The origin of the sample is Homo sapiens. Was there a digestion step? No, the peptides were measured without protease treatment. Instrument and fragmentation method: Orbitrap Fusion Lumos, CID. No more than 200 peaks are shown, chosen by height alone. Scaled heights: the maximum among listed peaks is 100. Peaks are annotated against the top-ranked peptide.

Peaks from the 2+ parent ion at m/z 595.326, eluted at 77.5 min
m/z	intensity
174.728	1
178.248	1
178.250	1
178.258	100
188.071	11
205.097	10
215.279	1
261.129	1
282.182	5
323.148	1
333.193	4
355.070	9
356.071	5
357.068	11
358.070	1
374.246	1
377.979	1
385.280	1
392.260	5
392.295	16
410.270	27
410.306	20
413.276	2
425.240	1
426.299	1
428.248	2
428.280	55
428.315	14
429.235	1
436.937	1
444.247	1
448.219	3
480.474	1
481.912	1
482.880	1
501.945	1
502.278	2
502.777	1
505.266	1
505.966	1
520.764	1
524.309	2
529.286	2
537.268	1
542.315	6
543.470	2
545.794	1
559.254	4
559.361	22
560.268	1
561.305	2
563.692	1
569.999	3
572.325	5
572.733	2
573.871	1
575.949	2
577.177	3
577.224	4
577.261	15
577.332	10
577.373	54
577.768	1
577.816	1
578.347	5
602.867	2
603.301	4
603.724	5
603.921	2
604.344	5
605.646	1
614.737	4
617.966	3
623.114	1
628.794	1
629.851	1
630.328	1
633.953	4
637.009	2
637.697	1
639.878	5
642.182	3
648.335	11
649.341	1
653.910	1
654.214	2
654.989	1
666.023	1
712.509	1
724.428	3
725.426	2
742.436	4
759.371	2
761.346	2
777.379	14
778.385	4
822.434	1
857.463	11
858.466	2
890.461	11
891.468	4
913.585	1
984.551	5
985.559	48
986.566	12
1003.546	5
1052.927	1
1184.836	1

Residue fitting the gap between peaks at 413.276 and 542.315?
Measured gap 129.039 versus residue mass 129.043: a match to glutamate (E).

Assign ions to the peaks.
205.097 [y1 +W]; 333.193 [y2 +K]; 448.219 [y3 +D]; 561.305 [y4 +L]; 648.335 [y5 +S]; 777.379 [y6 +E]; 890.461 [y7 +L]; 1003.546 [y8 +I]; 502.278 [y8^2]; 545.794 [y9^2 +S]; 413.276 [b4]; 542.315 [b5 +E]; 742.436 [b7 +SL]; 857.463 [b8 +D]; 985.559 [b9 +K]; 630.328 [y5-H2O]; 759.371 [y6-H2O]; 282.182 [b3-H2O]; 524.309 [b5-H2O]; 724.428 [b7-H2O]; 385.280 [a4]; 444.247 [int. SLDK]; 502.777 [y8^2 isotope]; 649.341 [y5 isotope]; 725.426 [b7-H2O isotope]; 778.385 [y6 isotope]; 858.466 [b8 isotope]; 891.468 [y7 isotope]; 986.566 [b9 isotope]

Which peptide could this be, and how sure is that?
VSILESLDKW, probability 0.99

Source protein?
cAMP-dependent protein kinase type I-alpha regulatory subunit (PRKAR1A, P10644), residues 253 to 262.

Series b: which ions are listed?
b4, b5, b7, b8 and b9.

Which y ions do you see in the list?
y1, y2, y3, y4, y5, y6, y7, y8 and y9.

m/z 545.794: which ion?
m/z 545.794: y9^2, the last 9 residues (SILESLDKW), charge 2+.